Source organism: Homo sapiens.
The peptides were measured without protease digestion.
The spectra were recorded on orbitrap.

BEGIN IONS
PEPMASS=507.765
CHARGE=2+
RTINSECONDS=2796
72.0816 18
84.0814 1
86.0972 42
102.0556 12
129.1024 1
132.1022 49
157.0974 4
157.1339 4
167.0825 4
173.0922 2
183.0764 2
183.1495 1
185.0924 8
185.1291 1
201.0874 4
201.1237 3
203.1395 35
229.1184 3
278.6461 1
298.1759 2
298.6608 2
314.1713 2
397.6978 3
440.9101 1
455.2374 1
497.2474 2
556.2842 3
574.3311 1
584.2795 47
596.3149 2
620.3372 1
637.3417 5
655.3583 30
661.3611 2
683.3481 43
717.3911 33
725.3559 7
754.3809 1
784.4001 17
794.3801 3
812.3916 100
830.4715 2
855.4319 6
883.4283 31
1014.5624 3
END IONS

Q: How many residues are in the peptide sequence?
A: Its length is 9 residues.

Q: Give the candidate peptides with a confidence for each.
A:
  SPRNEVEAL - high

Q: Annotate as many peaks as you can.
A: 72.0816 [imm(V)], 86.0972 [imm(L/I)], 102.0556 [imm(E)], 132.1022 [y1], 157.0974 [a2], 167.0825 [b2-H2O], 173.0922 [internal EA-CO], 183.0764 [internal EA-H2O], 185.0924 [b2], 185.1291 [y2-H2O], 201.0874 [internal EA], 201.1237 [internal EV-CO], 203.1395 [y2], 229.1184 [internal EV], 314.1713 [y3-H2O], 397.6978 [b7-H2O++], 455.2374 [b4], 497.2474 [internal PRNE], 556.2842 [a5], 584.2795 [b5], 596.3149 [internal PRNEV], 655.3583 [a6], 683.3481 [b6], 725.3559 [internal PRNEVE], 784.4001 [a7], 794.3801 [b7-H2O], 812.3916 [b7], 855.4319 [a8], 883.4283 [b8]

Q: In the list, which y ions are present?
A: y1 and y2.